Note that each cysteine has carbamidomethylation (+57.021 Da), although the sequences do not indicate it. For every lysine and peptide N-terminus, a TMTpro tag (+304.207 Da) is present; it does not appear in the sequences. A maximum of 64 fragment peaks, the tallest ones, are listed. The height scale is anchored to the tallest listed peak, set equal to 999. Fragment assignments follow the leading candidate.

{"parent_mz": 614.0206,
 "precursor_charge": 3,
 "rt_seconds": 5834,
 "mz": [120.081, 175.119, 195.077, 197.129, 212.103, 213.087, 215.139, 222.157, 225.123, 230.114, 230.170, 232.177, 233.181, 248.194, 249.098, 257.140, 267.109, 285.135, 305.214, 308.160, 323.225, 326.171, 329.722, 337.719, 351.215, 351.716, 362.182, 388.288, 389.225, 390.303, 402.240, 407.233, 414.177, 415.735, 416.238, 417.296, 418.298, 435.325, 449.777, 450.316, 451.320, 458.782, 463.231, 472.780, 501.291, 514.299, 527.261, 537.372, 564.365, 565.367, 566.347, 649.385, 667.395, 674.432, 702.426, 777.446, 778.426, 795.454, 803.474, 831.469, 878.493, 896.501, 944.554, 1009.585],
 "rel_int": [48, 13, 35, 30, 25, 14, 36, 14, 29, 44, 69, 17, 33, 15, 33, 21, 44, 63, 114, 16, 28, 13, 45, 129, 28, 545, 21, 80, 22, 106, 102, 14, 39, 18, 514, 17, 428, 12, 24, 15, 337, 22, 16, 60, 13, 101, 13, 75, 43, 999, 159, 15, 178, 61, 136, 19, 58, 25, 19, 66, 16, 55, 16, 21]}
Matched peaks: 451.320 (y1 +K) | 566.347 (y2 +D) | 667.395 (y3 +T) | 795.454 (y4 +Q) | 896.501 (y5 +T) | 1009.585 (y6 +L) | 418.298 (b1 +I) | 565.367 (b2 +F) | 702.426 (b3 +H) | 351.716 (b3^2) | 831.469 (b4 +E) | 416.238 (b4^2) | 944.554 (b5 +L) | 472.780 (b5^2) | 649.385 (y3-H2O) | 777.446 (y4-H2O) | 778.426 (y4-NH3) | 389.225 (y4-H2O^2) | 878.493 (y5-H2O) | 407.233 (b4-H2O^2) | 514.299 (b6-H2O^2) | 390.303 (a1) | 537.372 (a2) | 674.432 (a3) | 803.474 (a4) | 197.129 (LT-H2O internal) | 212.103 (TQ-H2O internal) | 215.139 (LT internal) | 230.114 (TQ internal) | 249.098 (HE-H2O internal) | 257.140 (FH-CO internal) | 267.109 (HE internal) | 285.135 (FH internal) | 414.177 (FHE internal) | 527.261 (FHEL internal) | 120.081 (imm. F) | 305.214 (whole tag)
Ranked matches: {"IFHELTQTDK": "confident, 99%"}
Mods: only the fixed ones; Calculated monoisotopic mass: 1839.0387 Da; Precursor mass error: +0.7 ppm; Intensity explained: 84%; Backbone bonds with an ion: 9 of 9; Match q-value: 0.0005; Protein: C-1-tetrahydrofolate synthase, cytoplasmic (Mthfd1, Q922D8); Position in protein: 464-473; Stretches of unproven order: none

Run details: Organism(s): Mus musculus. Conditions of this sample: run type: fraction series; material: leukemia cells from xenograft; health: CRLF2-rearranged Ph-like B-cell acute lymphoblastic leukemia; treatment: ruxolitinib in vivo; extract: TiO2 phosphopeptide enrichment; mixed channels: ruxolitinib 0, 3, 7, 28, 56 days in two xenograft models; fraction: 15. Protease: trypsin. Note that the data were acquired on Q Exactive HF with HCD fragmentation.